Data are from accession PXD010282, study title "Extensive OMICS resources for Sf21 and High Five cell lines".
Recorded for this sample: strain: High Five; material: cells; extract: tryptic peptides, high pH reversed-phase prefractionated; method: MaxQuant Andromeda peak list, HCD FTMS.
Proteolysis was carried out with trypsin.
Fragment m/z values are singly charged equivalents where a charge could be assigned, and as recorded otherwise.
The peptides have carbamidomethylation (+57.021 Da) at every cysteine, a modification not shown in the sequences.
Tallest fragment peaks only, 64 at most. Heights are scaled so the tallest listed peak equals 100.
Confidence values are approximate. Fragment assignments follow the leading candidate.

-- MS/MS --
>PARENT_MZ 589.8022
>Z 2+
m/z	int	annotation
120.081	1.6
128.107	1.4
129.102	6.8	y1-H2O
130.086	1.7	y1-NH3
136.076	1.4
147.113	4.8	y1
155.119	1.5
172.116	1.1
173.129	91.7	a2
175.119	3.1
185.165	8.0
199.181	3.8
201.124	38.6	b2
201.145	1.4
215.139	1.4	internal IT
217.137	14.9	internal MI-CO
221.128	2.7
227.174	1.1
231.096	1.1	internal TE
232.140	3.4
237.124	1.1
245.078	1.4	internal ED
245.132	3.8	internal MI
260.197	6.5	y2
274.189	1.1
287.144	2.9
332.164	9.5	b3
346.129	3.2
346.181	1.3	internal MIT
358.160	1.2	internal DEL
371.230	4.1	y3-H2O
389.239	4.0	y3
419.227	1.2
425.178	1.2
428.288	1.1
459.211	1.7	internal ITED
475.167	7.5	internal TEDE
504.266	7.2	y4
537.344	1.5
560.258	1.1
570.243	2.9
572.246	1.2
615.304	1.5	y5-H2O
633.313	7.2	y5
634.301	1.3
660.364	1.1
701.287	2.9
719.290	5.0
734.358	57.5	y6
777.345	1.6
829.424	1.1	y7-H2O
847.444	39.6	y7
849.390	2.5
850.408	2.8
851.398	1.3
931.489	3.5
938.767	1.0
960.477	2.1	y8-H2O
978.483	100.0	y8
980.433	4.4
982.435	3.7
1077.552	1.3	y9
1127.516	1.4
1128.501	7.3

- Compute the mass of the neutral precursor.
  The neutral mass is 1177.590 Da, from (m/z − 1.00728) × 2.

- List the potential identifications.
  #1 TVMITEDELK | high, 99%